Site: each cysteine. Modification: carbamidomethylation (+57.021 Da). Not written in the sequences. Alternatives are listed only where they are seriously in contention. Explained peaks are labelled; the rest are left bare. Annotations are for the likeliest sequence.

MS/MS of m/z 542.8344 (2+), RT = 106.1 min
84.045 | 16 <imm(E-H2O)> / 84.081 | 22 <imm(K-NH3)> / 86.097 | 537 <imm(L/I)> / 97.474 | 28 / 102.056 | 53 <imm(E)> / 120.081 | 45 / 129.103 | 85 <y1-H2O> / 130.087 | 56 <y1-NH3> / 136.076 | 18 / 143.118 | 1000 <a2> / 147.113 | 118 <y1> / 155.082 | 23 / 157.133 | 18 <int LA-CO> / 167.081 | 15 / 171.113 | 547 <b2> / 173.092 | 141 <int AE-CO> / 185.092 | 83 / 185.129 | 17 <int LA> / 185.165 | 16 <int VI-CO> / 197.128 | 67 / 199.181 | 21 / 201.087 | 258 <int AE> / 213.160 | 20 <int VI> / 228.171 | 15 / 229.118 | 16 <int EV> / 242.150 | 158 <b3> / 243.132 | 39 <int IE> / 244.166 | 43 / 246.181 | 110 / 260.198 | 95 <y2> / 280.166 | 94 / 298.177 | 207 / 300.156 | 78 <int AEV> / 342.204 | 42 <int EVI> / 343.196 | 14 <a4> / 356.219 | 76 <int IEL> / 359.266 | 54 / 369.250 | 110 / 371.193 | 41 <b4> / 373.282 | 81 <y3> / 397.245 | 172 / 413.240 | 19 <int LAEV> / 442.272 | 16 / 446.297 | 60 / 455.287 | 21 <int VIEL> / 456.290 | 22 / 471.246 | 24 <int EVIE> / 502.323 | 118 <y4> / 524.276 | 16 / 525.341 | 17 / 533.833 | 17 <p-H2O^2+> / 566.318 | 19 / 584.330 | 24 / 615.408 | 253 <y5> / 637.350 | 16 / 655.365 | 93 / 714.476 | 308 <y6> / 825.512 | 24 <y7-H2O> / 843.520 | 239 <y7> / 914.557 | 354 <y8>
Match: GLAEVIELLK (near certain)
Modified residues: none; Formula: C50H89N11O15; Calculated monoisotopic mass: 1083.6540 Da; Protein match: Chromosomal replication initiator protein DnaA (dnaA, A0ABX6EEE3); Position in protein: 485-494; Order taken from the database: G1-L2

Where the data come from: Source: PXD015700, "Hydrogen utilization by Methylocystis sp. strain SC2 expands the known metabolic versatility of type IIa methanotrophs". Organism: Methylocystis hydrogenophila. The sample: strain: SC2; material: cells. Protease: trypsin. Source instrument: Q Exactive.